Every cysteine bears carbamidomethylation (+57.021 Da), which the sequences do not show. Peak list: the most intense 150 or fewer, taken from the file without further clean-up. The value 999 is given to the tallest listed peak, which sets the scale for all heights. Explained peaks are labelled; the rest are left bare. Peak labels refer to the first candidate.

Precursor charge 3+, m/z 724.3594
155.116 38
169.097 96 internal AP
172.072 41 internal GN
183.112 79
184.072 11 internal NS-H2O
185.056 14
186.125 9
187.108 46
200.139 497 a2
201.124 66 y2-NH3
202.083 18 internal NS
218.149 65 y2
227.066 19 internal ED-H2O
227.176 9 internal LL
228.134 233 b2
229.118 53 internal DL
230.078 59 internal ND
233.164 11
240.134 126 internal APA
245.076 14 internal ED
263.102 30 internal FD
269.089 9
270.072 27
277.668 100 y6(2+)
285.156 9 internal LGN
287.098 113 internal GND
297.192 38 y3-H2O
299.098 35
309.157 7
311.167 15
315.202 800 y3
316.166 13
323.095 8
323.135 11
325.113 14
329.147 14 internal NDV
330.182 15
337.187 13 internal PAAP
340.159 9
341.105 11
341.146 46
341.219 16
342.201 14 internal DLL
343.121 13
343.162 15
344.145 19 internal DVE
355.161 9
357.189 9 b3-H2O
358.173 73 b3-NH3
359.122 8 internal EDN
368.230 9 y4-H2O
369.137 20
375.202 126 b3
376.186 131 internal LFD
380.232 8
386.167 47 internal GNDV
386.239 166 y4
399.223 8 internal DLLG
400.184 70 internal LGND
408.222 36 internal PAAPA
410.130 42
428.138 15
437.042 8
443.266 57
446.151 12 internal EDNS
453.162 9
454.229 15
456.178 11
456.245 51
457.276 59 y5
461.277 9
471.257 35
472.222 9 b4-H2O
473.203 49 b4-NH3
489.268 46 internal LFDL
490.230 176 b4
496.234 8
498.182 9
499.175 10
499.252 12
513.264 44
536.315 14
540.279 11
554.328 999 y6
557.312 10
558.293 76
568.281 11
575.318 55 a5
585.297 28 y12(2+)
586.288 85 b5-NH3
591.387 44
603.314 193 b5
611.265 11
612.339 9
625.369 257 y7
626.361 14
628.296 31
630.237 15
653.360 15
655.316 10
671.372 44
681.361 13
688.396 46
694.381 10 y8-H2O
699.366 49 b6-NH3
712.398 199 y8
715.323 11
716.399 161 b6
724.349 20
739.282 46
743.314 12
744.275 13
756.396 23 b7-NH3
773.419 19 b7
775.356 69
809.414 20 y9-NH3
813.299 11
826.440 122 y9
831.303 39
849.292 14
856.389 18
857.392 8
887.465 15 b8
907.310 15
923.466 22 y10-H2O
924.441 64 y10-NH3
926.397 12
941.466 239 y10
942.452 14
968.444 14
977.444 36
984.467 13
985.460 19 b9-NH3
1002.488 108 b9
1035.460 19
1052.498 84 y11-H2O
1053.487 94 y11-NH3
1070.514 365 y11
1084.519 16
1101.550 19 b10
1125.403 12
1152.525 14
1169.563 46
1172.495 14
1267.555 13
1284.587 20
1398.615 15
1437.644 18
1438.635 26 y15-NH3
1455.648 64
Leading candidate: NLFDLLGNDVEDNSAPAAPAK (very high, 99%)
PTMs: none
Precursor error: +1.0 ppm
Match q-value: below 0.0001
Protein: Hyaluronan/mRNA-binding protein domain-containing protein (SMACR_05296, A0A8S8ZNC7)
Location: 7-27
Species: Sordaria macrospora
Observed mass: 2170.056 Da

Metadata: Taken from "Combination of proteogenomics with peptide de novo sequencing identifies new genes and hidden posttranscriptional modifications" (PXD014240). Species: Sordaria macrospora. Recorded for this sample: strain: R19027 (wild type); genotype: wild type; genome: PRJNA391581; material: mycelium; time: 7 days; medium: BMM liquid medium; method: trypsin digestion, pH 8. The digestion used trypsin.